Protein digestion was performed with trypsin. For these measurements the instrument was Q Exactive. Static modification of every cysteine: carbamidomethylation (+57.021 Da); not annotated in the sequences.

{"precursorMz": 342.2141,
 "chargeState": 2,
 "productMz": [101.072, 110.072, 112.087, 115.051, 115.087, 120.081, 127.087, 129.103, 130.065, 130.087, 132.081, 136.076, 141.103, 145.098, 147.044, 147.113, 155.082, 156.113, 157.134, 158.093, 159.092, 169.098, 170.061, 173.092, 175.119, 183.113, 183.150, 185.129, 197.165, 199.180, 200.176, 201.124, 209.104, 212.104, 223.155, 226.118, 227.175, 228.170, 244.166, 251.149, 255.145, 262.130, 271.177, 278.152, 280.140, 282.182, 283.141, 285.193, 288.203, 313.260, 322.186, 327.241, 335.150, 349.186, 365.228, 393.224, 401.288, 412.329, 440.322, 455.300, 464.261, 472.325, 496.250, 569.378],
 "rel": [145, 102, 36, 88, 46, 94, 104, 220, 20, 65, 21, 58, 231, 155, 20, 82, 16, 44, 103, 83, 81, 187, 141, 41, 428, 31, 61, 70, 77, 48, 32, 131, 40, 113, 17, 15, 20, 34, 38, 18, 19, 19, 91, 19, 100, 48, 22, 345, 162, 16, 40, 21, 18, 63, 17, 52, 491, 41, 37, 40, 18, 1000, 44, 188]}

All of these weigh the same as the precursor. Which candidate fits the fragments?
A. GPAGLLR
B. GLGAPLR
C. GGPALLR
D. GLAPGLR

Option C.

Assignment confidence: almost certain, 99%
Annotation:
112.087	Imm-R-NH3
115.051	b2
127.087	int. GP-CO
141.103	int. PA-CO
155.082	int. GP
157.134	int. AL-CO
158.093	y1-NH3
169.098	int. PA
175.119	y1
185.129	int. AL
199.180	int. LL-CO
212.104	b3
226.118	int. GPA
227.175	int. LL
255.145	a4
271.177	y2-NH3
282.182	int. PAL
283.141	b4
285.193	y5++
288.203	y2
401.288	y3
455.300	y4-NH3
472.325	y4
569.378	y5